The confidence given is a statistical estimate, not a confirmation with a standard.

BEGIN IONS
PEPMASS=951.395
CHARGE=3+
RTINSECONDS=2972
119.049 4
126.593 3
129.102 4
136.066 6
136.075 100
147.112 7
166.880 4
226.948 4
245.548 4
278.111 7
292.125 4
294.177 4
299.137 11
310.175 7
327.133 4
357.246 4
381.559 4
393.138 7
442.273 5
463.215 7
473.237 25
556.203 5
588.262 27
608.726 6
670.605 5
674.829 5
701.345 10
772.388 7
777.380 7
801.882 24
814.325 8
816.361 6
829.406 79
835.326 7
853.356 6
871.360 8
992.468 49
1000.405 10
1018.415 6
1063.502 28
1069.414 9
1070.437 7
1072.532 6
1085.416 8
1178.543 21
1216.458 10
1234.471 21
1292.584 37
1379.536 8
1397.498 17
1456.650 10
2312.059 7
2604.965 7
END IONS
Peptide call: TPYTMGYGESM(+15.99)YYNDAYGALDYYK (0.98)
Theoretical neutral mass: 2851.1670 Da
Bond coverage: 15 of 23
Organism: Homo sapiens
Neutral mass: 2851.163 Da
Peak annotations: y1 (147.112), y2 (310.175), y3 (473.237), y4 (588.262), y5 (701.345), y6 (772.388), y7 (829.406), y8 (992.468), y9 (1063.502), y10 (1178.543), y11 (1292.584), b4 (463.215), b8 (871.360), b9 (1000.405), b11 (1234.471), y1-18 (129.102), b8-18 (853.356), b10-18 (1069.414), b11-18 (1216.458), b12-18 (1379.536), internal YN (278.111), internal AYG (292.125), internal YY-28 (299.137), internal YY (327.133), internal YND (393.138), internal YYND (556.203), imm Y (136.075)

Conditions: Sample source (organism): Homo sapiens. For digestion, trypsin was used. Fragment ions were generated by HCD.